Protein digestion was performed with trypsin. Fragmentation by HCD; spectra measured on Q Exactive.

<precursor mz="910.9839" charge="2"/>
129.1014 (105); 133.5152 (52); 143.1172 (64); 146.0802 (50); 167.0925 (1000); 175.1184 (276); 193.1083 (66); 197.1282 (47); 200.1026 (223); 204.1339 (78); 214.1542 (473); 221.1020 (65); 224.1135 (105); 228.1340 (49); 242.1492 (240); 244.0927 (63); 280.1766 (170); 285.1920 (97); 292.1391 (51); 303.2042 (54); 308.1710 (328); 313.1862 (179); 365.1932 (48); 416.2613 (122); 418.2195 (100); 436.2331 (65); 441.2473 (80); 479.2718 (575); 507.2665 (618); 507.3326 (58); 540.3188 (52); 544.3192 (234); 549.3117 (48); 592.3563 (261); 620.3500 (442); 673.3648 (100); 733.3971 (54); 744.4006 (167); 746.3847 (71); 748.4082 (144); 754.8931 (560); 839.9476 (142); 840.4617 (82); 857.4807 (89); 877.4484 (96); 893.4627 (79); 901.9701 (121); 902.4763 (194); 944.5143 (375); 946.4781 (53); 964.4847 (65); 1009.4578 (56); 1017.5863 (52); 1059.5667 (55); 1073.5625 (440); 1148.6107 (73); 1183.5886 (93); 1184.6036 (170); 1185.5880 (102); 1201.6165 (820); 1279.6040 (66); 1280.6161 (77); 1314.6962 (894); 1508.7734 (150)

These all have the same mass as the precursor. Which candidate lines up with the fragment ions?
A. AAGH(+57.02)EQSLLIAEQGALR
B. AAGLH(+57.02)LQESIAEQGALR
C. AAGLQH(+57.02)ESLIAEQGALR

The answer is B, AAGLH(+57.02)LQESIAEQGALR.

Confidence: 90%
Assigned peaks: 1314.6962: y12, 1201.6165: y11, 507.2665: b5, 479.2718: a5, 754.8931: y13++, 214.1542: LQ-CO internal, 620.3500: b6, 1073.5625: y10, 944.5143: y9, 308.1710: LH(+57.02) internal, 175.1184: y1, 592.3563: a6, 242.1492: LQ internal, 544.3192: y5, 200.1026: b3, 902.4763: precursor-NH3++, 313.1862: b4, 280.1766: LH(+57.02)-CO internal, 744.4006: y7, 1508.7734: y13, 748.4082: b7, 839.9476: y15++, 416.2613: y4, 901.9701: precursor-H2O++, 673.3648: y6, 285.1920: a4, 877.4484: b8, 857.4807: y8, 840.4617: y8-NH3, 1148.6107: b11, 746.3847: y13-NH3++, 436.2331: H(+57.02)LQ internal, 964.4847: b9, 946.4781: b9-H2O, 549.3117: LH(+57.02)LQ internal, 365.1932: GLH(+57.02) internal